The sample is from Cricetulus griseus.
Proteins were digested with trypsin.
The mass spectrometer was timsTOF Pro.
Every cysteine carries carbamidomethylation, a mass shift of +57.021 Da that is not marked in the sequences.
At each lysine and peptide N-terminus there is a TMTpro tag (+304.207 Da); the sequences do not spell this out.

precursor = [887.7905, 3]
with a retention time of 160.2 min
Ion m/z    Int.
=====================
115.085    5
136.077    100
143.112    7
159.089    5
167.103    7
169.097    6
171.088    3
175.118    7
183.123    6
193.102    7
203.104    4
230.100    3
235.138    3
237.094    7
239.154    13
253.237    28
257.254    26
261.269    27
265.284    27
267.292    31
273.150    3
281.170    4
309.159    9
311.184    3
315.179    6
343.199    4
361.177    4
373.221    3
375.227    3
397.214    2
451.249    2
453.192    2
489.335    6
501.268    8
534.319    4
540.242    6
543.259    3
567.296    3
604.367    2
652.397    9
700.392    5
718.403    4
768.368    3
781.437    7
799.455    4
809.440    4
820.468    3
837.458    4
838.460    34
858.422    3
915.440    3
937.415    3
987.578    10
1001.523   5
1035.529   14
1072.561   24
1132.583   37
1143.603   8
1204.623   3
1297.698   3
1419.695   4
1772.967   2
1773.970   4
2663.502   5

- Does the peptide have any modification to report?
  The answer is no.

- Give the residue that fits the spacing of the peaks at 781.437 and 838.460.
  The residue mass of glycine (G) is 57.021, which matches the gap of 57.023.

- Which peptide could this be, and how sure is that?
  ALYEGYAAVTDAPPECFLTLR 0.99

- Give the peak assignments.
  175.12 → y1+
809.44 → y6+
1035.53 → y8+
1132.58 → y9+
1419.70 → y12+
489.34 → b2+
652.40 → b3+
781.44 → b4+
838.46 → b5+
1001.52 → b6+
1072.56 → b7+
1143.60 → b8+
169.10 → internal AP
343.20 → internal AAVT
136.08 → imm. Y

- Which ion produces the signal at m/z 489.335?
  m/z 489.335 corresponds to b2+, i.e. the first 2 residues (AL), charge 1+.

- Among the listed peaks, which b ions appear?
  b2, b3, b4, b5, b6, b7 and b8.